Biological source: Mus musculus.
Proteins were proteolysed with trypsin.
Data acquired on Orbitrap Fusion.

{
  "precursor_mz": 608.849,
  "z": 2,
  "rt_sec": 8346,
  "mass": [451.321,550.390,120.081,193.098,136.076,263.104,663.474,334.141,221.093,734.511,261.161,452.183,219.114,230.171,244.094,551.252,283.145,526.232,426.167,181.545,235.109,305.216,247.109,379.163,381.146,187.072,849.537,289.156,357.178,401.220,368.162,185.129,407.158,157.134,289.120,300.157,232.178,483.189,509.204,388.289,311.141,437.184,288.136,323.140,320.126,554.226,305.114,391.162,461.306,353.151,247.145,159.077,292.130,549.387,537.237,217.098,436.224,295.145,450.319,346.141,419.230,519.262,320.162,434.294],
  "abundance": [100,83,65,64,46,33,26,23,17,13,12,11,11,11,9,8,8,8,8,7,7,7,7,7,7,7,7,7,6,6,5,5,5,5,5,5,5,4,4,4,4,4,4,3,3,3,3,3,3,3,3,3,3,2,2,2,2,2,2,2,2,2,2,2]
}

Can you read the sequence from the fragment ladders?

Since the precursor at m/z 608.849 has charge 2+, its neutral mass is 1215.683 Da.

y ions read from the C-terminal end; the starting point is water plus a proton (19.018):
y1 451.321: +432.303 = K(+304.21)
y2 550.390: +99.069 = V
y3 663.474: +113.084 = L/I
y4 734.511: +71.037 = A
y5 849.537: +115.026 = D
Subtract the last y ion from the whole peptide (MH+): 367.15 = a gap that this step does not resolve

The b series goes from the N-terminus, and its starting value is a proton (1.007):
b2 221.093: +220.086 = maybe G + Y; order not shown
b3 368.162: +147.069 = F
b4 483.189: +115.027 = D
b5 554.226: +71.037 = A
(MH+ - H2O) less the final b ion: 644.45 = a gap that this step does not resolve

These singly charged ions give only part of the sequence: (220.086 Da)FDALVK[TMTpro]. L stands for leucine or isoleucine, which have the same mass.

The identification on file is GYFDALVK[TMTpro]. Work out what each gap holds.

220.086: GY, 220.085 by calculation
Total: 1215.682 Da calculated, 1215.683 Da from the precursor.

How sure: very strong, 99%
Assigned peaks: 120.081 = Imm-F, 136.076 = Imm-Y, 157.134 = int(AL-CO), 159.077 = int(DA-CO), 185.129 = int(AL), 187.072 = int(DA), 193.098 = a_2, 221.093 = b_2, 235.109 = int(FD-CO), 263.104 = int(FD), 283.145 = int(YF-CO), 300.157 = int(DAL), 305.216 = whole tag, 311.141 = int(YF), 334.141 = int(FDA), 368.162 = b_3, 426.167 = int(YFD), 434.294 = y_1-NH3, 451.321 = y_1, 483.189 = b_4, 526.232 = a_5, 550.390 = y_2, 554.226 = b_5, 663.474 = y_3, 734.511 = y_4, 849.537 = y_5